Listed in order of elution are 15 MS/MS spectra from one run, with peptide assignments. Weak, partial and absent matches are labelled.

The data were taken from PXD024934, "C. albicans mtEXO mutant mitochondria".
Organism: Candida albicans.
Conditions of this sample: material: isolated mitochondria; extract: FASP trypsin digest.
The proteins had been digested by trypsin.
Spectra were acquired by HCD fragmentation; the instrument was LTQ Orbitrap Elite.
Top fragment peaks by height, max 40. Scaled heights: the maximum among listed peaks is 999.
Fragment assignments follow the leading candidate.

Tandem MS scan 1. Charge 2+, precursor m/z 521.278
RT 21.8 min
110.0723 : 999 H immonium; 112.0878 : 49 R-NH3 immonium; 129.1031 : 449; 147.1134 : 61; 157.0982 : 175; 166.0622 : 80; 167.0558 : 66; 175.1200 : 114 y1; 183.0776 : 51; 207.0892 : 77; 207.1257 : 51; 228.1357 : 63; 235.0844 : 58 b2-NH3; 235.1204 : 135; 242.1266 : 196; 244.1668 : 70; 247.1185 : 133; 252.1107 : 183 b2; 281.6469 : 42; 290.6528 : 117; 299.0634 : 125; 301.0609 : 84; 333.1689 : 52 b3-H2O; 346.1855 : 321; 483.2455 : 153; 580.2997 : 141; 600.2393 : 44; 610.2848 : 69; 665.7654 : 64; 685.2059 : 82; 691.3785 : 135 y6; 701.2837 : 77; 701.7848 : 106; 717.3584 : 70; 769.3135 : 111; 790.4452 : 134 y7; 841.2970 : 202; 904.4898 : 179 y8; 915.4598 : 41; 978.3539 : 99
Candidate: HNVSTTINR - 0.99
From protein: Tip20p (TIP20, A0A1D8PP62)

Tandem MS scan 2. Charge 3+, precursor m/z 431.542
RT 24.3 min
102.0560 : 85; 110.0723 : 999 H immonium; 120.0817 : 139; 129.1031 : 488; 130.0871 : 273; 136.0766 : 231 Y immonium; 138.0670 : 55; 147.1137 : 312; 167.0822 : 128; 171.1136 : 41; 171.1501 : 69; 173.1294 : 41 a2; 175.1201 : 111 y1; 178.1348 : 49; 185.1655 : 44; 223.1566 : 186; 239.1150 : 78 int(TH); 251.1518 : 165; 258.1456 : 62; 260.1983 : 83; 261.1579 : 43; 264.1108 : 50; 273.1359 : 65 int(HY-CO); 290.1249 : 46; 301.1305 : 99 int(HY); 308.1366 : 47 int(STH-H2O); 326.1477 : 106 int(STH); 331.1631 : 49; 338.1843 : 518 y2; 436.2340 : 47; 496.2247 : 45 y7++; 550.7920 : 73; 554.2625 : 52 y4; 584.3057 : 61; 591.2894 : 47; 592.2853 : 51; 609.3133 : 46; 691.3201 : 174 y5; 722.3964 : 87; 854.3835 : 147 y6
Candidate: ISTHYHTDYR - 0.99
From protein: ER membrane protein complex subunit 5 (CAALFM_CR02380CA, A0A1D8PS74)

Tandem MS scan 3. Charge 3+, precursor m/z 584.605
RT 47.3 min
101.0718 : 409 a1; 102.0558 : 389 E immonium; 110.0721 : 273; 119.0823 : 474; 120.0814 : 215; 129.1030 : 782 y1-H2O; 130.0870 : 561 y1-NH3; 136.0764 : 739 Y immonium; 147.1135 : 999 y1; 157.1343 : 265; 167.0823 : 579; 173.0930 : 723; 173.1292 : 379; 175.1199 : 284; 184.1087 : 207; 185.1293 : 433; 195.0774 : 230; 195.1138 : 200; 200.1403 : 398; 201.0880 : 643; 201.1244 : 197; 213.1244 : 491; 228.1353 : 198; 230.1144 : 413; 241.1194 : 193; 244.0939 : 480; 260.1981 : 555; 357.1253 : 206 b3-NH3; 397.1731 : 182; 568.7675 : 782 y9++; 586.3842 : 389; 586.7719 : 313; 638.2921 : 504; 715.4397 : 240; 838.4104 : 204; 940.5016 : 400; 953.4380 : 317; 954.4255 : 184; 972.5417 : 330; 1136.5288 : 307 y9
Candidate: QMNELPEEERDAYK - 0.60

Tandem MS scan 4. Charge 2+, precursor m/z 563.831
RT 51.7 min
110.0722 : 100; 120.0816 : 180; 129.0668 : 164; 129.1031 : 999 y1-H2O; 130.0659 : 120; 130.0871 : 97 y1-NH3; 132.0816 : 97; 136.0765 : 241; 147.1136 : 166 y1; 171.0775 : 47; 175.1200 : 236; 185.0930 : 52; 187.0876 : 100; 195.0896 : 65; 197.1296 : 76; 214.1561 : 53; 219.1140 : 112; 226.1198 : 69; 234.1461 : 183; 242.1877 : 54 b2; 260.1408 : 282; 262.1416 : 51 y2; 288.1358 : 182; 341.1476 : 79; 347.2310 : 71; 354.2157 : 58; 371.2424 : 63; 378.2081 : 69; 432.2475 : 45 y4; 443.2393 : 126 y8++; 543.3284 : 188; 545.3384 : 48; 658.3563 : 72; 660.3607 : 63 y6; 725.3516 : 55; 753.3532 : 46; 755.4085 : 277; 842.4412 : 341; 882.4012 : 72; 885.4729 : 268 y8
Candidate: LKPQDLGIDK - 0.99
From protein: Probable electron transfer flavoprotein subunit beta (CAALFM_CR09510CA, A0A1D8PTZ6)

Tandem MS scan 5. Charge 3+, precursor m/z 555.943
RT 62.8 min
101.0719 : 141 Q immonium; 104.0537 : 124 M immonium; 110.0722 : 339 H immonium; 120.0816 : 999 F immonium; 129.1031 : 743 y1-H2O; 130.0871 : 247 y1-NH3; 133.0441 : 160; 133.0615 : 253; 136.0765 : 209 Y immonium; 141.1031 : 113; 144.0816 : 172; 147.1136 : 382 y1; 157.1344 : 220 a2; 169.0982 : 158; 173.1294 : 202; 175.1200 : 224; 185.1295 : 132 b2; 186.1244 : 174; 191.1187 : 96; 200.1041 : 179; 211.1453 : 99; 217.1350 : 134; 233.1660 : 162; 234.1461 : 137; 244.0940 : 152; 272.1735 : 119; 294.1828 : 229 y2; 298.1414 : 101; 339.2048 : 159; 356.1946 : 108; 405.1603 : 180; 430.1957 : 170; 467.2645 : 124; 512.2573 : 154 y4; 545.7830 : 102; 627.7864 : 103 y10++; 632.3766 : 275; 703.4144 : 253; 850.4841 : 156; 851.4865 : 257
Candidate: IAQVHDYNNVSMFK - 0.90
From protein: Phosphatidylinositol transfer protein SFH5 (SFH5, Q5AP66)

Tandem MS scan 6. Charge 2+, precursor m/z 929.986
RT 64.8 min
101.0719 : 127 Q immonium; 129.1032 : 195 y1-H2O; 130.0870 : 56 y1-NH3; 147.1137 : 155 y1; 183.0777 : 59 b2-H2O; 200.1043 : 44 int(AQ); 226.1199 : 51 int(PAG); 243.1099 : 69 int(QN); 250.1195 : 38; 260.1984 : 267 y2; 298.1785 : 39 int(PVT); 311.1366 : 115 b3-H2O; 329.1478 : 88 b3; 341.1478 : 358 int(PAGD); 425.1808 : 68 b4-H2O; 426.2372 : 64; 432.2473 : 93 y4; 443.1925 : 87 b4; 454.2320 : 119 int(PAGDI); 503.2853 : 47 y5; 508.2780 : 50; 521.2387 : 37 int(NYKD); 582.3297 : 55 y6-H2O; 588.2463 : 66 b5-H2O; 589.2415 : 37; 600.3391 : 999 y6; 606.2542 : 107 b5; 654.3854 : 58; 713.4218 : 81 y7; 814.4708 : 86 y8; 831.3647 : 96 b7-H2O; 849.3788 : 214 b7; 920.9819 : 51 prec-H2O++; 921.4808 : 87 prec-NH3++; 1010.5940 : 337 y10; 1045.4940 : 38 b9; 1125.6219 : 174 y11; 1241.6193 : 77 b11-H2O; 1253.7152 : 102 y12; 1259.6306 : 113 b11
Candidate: EAQNYKDPVTIPAGDIK - 0.99
From protein: NADH-ubiquinone oxidoreductase subunit NUO2 (NUO2, Q5AEI1)

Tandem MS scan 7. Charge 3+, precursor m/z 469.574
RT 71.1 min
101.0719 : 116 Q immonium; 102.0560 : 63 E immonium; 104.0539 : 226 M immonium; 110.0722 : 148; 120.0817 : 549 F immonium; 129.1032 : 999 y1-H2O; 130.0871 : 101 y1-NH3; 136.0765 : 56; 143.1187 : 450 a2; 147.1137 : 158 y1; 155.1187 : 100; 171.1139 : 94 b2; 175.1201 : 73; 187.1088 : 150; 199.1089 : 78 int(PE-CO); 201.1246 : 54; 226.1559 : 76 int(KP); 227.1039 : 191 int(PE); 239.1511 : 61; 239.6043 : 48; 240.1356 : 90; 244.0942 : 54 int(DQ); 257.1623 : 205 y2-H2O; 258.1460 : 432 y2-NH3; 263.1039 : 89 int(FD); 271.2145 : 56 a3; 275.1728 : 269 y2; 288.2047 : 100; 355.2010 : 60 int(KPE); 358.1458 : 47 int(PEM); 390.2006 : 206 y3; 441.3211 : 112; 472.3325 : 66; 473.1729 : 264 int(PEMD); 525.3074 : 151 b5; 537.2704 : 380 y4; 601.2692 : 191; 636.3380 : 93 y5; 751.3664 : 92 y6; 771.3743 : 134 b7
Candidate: GLKPEMDVFDQK - 0.99
From protein: Uncharacterized protein (CAALFM_C306050CA, A0A1D8PKI6)

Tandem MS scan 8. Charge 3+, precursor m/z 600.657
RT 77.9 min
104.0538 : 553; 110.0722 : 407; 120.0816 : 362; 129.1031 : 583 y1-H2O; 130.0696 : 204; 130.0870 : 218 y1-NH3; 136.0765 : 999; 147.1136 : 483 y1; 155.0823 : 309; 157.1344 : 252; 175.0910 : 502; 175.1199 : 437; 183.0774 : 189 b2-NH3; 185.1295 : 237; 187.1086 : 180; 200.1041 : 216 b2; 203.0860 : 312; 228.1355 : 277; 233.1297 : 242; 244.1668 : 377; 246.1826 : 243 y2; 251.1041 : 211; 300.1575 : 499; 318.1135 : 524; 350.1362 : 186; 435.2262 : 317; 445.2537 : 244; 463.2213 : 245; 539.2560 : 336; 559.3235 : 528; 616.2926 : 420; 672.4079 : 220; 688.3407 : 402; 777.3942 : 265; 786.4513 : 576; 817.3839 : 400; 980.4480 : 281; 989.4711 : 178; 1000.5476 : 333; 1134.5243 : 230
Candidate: AQSNLDKLNNDLIDVK - 0.60

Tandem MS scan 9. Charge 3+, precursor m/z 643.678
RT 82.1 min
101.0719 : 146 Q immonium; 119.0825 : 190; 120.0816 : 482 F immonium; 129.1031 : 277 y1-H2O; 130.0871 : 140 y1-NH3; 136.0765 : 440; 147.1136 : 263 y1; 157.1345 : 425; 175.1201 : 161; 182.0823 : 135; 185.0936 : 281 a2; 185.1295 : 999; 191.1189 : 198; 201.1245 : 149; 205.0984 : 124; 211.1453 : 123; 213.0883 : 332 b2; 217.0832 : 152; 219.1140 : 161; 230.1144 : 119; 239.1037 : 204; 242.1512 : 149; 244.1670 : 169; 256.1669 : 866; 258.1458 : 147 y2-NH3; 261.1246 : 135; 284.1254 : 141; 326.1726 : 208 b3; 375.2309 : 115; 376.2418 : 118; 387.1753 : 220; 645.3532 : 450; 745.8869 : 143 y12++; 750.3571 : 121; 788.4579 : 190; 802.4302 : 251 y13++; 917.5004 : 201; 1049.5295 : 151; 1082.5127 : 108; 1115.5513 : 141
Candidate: DPILQTRPEQFDITQK - 0.90
From protein: Acyl-coenzyme A oxidase (PXP2, Q5AJD6)

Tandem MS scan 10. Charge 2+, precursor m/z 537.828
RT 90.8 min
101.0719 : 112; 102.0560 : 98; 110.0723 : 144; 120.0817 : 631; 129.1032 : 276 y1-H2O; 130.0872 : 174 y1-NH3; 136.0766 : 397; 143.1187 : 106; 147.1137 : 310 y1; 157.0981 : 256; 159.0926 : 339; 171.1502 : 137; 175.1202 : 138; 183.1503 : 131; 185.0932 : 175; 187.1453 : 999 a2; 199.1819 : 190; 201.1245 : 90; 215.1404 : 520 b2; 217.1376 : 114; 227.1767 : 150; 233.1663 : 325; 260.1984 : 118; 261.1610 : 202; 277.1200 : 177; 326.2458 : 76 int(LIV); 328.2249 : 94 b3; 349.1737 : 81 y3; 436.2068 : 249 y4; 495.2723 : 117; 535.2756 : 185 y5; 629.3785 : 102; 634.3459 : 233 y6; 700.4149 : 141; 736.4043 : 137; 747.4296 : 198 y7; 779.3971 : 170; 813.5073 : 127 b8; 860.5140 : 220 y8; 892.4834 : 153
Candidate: TLLIVVSSDK - 0.99
From protein: ATP synthase subunit gamma (ATP3, A0A1D8PRY3)

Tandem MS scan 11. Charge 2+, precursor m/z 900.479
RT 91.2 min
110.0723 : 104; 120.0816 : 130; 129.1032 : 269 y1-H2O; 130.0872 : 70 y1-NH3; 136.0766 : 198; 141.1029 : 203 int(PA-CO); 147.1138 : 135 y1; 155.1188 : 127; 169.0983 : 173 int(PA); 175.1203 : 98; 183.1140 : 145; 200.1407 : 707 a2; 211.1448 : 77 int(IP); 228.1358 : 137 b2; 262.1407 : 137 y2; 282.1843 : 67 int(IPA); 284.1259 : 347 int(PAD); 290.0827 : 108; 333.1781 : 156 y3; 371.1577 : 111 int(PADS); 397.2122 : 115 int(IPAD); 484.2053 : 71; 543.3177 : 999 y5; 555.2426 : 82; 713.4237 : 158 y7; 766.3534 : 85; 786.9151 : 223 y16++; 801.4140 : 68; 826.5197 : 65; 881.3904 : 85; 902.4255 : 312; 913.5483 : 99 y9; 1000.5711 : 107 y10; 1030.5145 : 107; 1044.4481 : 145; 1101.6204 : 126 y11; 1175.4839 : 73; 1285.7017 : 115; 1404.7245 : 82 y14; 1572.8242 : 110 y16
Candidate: NIPADSTTSSLGIPLADK - 0.99
From protein: ER membrane protein complex subunit 1 (CAALFM_C501410CA, A0A1D8PN56)

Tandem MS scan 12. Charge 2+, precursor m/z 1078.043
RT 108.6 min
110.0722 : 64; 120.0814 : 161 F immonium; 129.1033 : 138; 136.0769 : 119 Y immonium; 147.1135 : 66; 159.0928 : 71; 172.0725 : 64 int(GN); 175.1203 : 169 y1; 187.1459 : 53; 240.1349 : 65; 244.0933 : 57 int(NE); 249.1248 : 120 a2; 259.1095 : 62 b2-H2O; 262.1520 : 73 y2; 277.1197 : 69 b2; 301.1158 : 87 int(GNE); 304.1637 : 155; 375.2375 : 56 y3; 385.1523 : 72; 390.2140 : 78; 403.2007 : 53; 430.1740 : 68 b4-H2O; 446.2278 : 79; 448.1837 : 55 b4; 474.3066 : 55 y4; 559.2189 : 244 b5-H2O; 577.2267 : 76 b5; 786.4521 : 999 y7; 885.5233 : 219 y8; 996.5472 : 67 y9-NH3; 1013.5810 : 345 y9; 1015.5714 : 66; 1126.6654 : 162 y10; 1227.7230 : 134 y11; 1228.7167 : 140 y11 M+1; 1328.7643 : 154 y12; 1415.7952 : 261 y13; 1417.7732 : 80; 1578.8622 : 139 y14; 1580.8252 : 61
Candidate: EFGNEYSTTIQVPSQVLSR - 0.99
From protein: K Homology domain-containing protein (CAALFM_C111860WA, A0A1D8PF90)

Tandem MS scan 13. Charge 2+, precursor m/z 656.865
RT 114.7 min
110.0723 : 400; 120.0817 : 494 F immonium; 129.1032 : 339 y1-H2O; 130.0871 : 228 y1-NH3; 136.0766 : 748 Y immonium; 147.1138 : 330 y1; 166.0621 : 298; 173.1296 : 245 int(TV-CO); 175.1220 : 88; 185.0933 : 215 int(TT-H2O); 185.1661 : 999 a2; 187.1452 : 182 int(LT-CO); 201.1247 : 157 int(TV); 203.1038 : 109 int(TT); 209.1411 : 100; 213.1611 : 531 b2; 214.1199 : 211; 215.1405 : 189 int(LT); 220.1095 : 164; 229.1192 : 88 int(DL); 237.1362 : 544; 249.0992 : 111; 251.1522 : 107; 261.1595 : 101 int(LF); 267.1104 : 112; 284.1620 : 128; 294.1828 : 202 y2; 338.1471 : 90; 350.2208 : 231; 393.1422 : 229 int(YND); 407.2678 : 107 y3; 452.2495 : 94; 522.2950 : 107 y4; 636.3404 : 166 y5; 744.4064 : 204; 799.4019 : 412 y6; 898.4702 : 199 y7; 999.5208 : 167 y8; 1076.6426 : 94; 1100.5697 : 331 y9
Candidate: VLTTVYNDLFK - 0.99
From protein: Exportin (CRM1, A0A1D8PRR9)

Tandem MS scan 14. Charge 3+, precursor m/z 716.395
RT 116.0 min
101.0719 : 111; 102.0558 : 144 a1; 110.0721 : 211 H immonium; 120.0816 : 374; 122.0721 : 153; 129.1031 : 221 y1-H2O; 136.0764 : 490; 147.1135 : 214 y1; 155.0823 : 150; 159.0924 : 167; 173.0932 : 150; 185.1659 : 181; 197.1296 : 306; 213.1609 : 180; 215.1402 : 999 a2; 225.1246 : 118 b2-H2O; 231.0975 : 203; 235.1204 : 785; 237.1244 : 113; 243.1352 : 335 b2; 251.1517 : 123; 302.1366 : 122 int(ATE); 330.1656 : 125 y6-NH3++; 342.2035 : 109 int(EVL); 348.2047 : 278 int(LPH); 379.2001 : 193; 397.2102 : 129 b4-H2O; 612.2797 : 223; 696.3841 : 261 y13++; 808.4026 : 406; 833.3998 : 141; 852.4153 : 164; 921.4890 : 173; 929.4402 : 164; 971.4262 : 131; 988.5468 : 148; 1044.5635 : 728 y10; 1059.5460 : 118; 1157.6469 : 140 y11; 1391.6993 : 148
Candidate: ELATEVLPHLPTAVDEATLK - 0.90
From protein: 2-oxoglutarate dehydrogenase, mitochondrial (KGD1, A0A1D8PJ26)

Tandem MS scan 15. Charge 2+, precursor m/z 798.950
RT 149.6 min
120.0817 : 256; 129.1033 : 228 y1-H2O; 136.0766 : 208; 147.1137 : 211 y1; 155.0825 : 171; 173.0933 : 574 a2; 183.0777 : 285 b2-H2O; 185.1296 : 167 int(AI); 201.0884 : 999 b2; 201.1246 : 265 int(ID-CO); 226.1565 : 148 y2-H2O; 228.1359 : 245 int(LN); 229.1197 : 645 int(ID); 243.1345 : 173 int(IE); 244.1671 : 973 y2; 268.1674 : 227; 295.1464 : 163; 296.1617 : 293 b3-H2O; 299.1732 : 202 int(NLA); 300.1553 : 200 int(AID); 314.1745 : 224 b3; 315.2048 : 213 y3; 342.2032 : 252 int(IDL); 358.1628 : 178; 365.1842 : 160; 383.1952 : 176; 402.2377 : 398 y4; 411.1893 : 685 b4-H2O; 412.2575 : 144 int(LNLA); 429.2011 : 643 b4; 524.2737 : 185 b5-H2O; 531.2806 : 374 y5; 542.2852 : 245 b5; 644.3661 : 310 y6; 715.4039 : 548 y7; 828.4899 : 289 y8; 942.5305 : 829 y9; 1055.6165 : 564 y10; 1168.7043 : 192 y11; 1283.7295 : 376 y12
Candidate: EAIDLLNLAIESAPK - 0.99
From protein: RNA-binding protein RMD9, mitochondrial (RMD9, Q5A2V2)